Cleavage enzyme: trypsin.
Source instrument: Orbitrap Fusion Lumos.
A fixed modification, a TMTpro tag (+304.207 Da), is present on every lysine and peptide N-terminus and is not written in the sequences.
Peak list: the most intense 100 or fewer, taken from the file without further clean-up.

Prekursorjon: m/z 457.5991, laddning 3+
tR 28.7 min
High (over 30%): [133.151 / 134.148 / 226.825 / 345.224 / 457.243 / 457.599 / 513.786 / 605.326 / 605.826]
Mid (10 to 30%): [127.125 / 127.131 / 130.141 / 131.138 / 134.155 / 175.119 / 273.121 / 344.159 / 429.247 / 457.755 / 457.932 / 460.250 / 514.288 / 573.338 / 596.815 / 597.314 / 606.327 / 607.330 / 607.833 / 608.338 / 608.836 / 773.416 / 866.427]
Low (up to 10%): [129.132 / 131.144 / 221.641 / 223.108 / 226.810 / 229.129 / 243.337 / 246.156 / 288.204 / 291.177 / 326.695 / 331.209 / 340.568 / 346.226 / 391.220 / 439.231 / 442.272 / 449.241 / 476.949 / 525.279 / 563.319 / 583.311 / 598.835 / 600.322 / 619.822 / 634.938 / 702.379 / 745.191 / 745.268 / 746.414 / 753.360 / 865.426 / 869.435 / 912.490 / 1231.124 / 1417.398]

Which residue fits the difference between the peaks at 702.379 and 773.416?
Difference 71.037, in line with alanine (A) (residue mass 71.037).

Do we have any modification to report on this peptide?
No.

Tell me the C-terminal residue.
R = arginine.

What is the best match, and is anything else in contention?
HRAEIDVAR, secure, 99%

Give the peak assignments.
127.125 reporter ion | 127.131 reporter ion | 129.132 reporter ion | 130.141 reporter ion | 131.138 reporter ion | 131.144 reporter ion | 133.151 reporter ion | 134.148 reporter ion | 134.155 reporter ion | 175.119 y1 | 221.641 b1++ | 229.129 y2-NH3 | 246.156 y2 | 291.177 b2-NH3++ | 326.695 b3-NH3++ | 345.224 y3 | 346.226 y3 isotope | 391.220 b4-NH3++ | 442.272 b1 | 457.599 precursor+++ | 457.932 precursor+++ isotope | 460.250 y4 | 513.786 b6++ | 514.288 b6++ isotope | 563.319 b7++ | 573.338 y5 | 598.835 b8++ | 702.379 y6 | 773.416 y7 | 912.490 y8-NH3